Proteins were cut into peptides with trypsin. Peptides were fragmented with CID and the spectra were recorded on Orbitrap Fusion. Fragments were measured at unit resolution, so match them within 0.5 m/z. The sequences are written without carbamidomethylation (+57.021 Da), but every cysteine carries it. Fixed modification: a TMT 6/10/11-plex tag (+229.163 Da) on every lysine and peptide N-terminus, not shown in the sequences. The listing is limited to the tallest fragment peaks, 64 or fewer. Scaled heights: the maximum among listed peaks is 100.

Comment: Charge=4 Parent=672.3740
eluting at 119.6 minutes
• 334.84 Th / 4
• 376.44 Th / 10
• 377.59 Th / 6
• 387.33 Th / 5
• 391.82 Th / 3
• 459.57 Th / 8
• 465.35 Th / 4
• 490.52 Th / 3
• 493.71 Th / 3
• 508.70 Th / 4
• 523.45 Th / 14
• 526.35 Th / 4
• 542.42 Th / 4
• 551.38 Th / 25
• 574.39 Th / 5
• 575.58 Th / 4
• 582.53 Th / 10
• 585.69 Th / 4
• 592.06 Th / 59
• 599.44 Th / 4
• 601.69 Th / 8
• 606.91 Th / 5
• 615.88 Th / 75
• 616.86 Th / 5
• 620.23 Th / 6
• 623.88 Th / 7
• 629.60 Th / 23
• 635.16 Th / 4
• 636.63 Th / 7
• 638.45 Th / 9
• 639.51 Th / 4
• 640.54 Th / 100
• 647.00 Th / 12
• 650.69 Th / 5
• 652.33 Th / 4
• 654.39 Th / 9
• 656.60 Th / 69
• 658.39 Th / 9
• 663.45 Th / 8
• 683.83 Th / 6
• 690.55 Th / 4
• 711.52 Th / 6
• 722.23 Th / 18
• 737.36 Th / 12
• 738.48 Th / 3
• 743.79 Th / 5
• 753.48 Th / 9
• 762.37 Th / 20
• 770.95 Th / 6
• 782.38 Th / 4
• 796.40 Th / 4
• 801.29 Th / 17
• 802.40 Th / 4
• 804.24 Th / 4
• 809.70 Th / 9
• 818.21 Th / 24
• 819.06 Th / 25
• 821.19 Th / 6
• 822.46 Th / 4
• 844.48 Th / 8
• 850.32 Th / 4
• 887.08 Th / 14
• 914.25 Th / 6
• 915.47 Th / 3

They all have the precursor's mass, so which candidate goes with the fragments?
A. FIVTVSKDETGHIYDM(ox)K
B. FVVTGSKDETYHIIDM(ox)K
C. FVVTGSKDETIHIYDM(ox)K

Choose C, FVVTGSKDETIHIYDM(ox)K. b and y ions matched to peaks: 16 for A, 16 for B and 22 for C.

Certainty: 0.99
Assigned peaks: 592.06: b12^3; 629.60: b13^3; 762.37: b10^2; 801.29: y4; 887.08: b12^2; 523.45: y2; 647.00: b8^2; 376.44: y1; 638.45: y3; 809.70: b11-H2O^2; 711.52: b9^2; 802.40: y4 13C; 639.51: y3 13C